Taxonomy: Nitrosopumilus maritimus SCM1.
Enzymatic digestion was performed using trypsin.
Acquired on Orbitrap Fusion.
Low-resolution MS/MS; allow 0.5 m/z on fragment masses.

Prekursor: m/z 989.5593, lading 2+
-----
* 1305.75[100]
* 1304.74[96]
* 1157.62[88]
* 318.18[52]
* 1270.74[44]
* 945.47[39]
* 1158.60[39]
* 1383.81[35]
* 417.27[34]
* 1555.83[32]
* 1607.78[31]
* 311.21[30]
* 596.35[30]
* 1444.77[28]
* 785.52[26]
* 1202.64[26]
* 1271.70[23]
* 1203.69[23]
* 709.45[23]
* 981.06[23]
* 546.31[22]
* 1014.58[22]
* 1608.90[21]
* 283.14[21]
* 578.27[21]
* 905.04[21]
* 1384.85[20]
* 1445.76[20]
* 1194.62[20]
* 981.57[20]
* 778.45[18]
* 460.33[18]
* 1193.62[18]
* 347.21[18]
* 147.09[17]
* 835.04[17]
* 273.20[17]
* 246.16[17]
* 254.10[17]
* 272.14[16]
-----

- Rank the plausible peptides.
  AVFVEKPFFQPEVITVK
Probability correct: 99%
Alternatives: -

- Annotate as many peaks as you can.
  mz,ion
147.09,y1
246.16,y2
318.18,b3
347.21,y3
417.27,b4
460.33,y4
546.31,b5
785.52,y7
1193.62,b10
1304.74,y11

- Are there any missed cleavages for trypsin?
  No missed sites.